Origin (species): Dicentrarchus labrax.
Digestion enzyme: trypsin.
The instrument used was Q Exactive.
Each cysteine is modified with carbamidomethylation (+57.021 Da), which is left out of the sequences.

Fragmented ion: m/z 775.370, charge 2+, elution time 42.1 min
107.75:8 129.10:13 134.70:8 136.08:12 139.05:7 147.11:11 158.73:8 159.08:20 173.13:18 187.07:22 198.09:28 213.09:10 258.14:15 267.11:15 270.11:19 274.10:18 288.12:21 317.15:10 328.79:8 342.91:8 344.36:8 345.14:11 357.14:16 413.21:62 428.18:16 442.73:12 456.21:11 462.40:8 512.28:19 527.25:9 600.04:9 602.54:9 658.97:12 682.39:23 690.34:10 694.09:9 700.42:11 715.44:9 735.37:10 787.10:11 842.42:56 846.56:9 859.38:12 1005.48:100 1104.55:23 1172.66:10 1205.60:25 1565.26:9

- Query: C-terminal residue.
  Lysine, written K.

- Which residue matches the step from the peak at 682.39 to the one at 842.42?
  The observed gap, 160.03, agrees with the residue mass of cysteine (C) with carbamidomethylation, 160.03.

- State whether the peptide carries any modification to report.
  No, there is none to report.

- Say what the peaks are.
  y1-18 129.10
imm. Y 136.08
y1 147.11
b2 159.08
internal GE 187.07
b3-18 198.09
y2-18 258.14
internal HE 267.11
internal GET-18 270.11
internal SGE 274.10
internal GET 288.12
a4 317.15
b4 345.14
y3 413.21
b5-18 428.18
y4 512.28
b6-18 527.25
y6 682.39
y7 842.42
y8 1005.48
y9 1104.55
y10 1205.60

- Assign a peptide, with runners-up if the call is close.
  ASGETVYCGLVHEK
Confidence in the match: confident, 99%

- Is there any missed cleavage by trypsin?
  None.

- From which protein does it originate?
  60S ribosomal protein L18a (rpl18a, A0A8C4DVC3), residues 58 to 71.

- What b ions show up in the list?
  b2 and b4.

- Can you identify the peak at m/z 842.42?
  The signal at m/z 842.42 corresponds to y7, namely the last 7 residues (CGLVHEK), charge 1+.